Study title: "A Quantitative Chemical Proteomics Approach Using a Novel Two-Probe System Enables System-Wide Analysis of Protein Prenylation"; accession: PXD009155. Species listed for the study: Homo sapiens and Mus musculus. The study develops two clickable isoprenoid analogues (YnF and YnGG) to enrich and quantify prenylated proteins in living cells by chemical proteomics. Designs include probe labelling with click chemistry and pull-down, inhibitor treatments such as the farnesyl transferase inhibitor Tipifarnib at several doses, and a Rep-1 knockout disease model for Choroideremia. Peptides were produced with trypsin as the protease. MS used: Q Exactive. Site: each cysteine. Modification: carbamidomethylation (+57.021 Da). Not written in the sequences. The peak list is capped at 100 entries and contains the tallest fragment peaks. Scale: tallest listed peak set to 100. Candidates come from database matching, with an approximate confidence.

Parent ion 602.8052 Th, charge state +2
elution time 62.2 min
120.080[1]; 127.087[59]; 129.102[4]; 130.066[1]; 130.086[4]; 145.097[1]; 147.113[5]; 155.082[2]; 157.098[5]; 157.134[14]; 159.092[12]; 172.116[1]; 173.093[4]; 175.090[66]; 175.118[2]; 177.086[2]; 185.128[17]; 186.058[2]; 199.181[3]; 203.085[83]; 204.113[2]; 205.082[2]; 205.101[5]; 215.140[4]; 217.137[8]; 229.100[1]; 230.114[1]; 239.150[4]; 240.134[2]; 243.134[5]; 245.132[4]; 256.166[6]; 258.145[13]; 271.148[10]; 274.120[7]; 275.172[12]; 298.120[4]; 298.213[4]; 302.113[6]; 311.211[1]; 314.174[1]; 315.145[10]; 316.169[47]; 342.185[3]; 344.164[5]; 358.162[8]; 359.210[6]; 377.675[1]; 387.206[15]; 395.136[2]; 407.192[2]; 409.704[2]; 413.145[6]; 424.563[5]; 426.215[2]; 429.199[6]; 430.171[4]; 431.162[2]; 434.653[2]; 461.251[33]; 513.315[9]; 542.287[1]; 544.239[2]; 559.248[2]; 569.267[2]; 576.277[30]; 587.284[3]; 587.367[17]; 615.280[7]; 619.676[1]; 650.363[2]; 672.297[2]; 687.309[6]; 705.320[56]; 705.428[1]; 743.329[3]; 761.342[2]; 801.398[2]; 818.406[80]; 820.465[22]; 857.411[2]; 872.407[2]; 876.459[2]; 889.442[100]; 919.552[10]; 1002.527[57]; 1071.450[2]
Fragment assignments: 147.113 (y1+); 275.172 (y2+); 461.251 (y3+); 576.277 (y4+); 705.320 (y5+); 818.406 (y6+); 409.704 (y6++); 889.442 (y7+); 1002.527 (y8+); 203.085 (b2+); 316.169 (b3+); 387.206 (b4+); 129.102 (y1-H2O+); 130.086 (y1-NH3+); 258.145 (y2-NH3+); 559.248 (y4-NH3+); 687.309 (y5-H2O+); 175.090 (a2+); 359.210 (a4+); 157.134 (internal-LA-CO); 185.128 (internal-LA); 215.140 (internal-IE-CO); 217.137 (internal-ML-CO); 243.134 (internal-IE); 245.132 (internal-ML); 274.120 (internal-DW-CO); 298.213 (internal-LAI); 302.113 (internal-DW); 314.174 (internal-AIE); 315.145 (internal-WQ); 358.162 (internal-IED); 429.199 (internal-AIED); 430.171 (internal-DWQ); 544.239 (internal-IEDW); 159.092 (Imm-W)
Candidate peptides: {"AMLAIEDWQK": "99%"}
Molecular formula: C54H85N13O16S; Explained intensity: 75%; Bonds covered: 8 of 9; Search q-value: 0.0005; Order taken from the database: A1-M2